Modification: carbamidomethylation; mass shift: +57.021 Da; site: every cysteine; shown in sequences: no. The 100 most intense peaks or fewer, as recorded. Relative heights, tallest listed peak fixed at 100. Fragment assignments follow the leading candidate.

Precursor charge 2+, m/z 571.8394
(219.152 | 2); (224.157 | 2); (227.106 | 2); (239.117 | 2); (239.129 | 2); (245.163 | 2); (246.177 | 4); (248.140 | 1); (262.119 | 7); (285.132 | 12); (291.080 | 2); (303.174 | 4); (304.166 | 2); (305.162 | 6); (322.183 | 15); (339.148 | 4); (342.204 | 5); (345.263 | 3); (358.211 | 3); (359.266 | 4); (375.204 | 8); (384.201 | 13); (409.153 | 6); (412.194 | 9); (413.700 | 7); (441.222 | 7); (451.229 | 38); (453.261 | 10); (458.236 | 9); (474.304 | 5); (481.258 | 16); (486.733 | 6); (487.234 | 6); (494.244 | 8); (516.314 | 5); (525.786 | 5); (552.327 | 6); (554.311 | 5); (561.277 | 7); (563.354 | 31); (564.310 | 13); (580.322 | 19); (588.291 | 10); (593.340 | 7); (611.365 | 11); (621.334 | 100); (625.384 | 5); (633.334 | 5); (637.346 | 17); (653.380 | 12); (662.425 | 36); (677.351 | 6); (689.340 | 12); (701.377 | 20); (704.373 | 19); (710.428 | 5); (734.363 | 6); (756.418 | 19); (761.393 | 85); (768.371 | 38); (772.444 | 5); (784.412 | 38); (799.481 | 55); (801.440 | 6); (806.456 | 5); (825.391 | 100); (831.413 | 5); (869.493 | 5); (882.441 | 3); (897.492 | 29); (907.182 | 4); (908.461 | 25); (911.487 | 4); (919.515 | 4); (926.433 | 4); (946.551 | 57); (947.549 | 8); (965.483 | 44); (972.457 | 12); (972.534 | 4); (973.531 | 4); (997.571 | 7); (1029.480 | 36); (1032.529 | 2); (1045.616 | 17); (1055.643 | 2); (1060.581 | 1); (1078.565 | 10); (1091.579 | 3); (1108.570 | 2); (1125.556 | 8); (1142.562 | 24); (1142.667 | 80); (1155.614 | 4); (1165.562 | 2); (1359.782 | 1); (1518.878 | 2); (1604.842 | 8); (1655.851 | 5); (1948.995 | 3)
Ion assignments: 246.177 [y2]; 359.266 [y3]; 563.354 [y5]; 662.425 [y6]; 799.481 [y7]; 946.551 [y8]; 1045.616 [y9]; 481.258 [b4]; 580.322 [b5]; 637.346 [b6]; 784.412 [b7]; 897.492 [b8]; 453.261 [a4]; 552.327 [a5]; 756.418 [a7]; 1142.667 [precursor]; 304.166 [internal-VGF]; 384.201 [internal-VFH]; 441.222 [internal-FHVG]; 947.549 [y8+i]
Best hit: PVFHVGFLVK
Est. probability: 99%
Elemental formula: C58H87N13O11 | Calculated mass: 1141.6648 Da | Mass error: -0.5 ppm | Share of listed intensity explained: 34% | Backbone bonds with an ion: 8 of 9 | Taxon: Mus musculus | Neutral mass: 1141.664 Da

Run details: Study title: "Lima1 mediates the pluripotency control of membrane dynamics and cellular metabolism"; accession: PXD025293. Species: Mus musculus. Sample details: treatment: proximity-dependent biotinylation of Lima1 interactors; extract: anti-biotin antibody enrichment of biotinylated peptides. enzyme=trypsin. For these measurements the instrument was timsTOF Pro. These are deconvoluted peaks, so an ion of higher charge, the precursor included, can appear at its 1+ m/z.